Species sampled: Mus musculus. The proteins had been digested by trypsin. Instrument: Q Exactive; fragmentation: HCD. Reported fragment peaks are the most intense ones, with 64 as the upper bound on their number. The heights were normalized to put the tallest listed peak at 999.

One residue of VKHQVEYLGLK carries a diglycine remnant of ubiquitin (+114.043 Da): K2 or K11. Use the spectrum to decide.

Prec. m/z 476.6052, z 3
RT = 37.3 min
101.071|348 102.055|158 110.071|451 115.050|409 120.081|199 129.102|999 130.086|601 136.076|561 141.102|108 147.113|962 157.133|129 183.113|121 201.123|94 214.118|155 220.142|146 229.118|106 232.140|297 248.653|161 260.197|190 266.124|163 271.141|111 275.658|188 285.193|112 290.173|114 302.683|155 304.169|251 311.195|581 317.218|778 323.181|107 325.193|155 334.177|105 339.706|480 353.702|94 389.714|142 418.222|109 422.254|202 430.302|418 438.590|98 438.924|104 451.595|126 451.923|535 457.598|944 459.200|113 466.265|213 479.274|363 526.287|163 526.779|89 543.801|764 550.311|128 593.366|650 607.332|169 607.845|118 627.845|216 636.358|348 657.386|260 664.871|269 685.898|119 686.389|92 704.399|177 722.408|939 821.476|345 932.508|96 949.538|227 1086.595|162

Supporting ion data: y1 at 147.113, y3 at 317.218 and y6 at 722.408. Fit: K2, not K11. The site is K2: VK[GG]HQVEYLGLK.

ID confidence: 99%
Assigned peaks: 101.07 = imm(Q) | 102.06 = imm(E) | 110.07 = imm(H) | 129.10 = y1-H2O | 130.09 = y1-NH3 | 136.08 = imm(Y) | 147.11 = y1 | 201.12 = VE-CO internal | 229.12 = VE internal | 260.20 = y2 | 266.12 = HQ internal | 304.17 = b4++ | 317.22 = y3 | 334.18 = YLG internal | 353.70 = b5++ | 418.22 = b6++ | 430.30 = y4 | 466.27 = y8-H2O++ | 479.27 = b3 | 543.80 = y9++ | 593.37 = y5 | 607.33 = b4 | 664.87 = y10++ | 704.40 = y6-H2O | 722.41 = y6 | 821.48 = y7 | 932.51 = y8-NH3 | 949.54 = y8 | 1086.60 = y9